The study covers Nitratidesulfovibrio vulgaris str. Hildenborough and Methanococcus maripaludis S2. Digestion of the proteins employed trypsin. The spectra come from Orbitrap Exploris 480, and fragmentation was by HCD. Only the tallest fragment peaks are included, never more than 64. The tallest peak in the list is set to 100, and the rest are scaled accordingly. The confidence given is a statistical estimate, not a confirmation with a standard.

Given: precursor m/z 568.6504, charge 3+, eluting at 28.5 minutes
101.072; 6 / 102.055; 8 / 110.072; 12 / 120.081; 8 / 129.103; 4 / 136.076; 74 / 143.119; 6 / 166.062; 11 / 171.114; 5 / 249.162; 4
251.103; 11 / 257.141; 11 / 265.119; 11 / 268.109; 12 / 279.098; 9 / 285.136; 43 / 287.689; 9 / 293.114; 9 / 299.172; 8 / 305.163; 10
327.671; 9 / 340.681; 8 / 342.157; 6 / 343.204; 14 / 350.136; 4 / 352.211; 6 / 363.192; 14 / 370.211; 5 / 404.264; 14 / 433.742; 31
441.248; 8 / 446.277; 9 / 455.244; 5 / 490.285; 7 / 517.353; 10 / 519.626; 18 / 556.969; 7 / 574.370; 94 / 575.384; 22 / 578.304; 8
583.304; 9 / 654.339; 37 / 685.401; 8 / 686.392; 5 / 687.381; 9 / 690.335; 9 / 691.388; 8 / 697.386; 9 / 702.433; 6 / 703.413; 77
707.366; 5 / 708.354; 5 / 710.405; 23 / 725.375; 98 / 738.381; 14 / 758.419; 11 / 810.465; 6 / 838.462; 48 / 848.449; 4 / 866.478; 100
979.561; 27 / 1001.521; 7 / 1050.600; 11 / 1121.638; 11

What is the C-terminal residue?
Lysine (K)

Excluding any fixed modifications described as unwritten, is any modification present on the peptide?
No reportable modification.

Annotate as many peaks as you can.
y3 404.264, y4 517.353, y5 574.370, y5^2 287.689, y6 703.413, y6^2 352.211, y7 866.478, y7^2 433.742, y8 979.561, y8^2 490.285, y9 1050.600, y10 1121.638, y13^2 710.405, y14^3 519.626, b2 285.136, b3 342.157, b4 455.244, b5 583.304, b6 654.339, b6^2 327.671, b7 725.375, b7^2 363.192, b8 838.462, b9 1001.521, y1-18 129.103, y6-18 685.401, y6-17 686.392, y6-18^2 343.204, b7-18 707.366, b7-17 708.354, a2 257.141, a7 697.386, a8 810.465, internal GL-28 143.119, internal GL 171.114, internal YE-28 265.119, internal YE 293.114, internal GLQ 299.172, internal YEG 350.136, internal GLQA 370.211, immonium Q 101.072, immonium E 102.055, immonium H 110.072, immonium F 120.081, immonium Y 136.076

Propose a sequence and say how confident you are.
1. FHGLQAAIYEGLTRK (99%)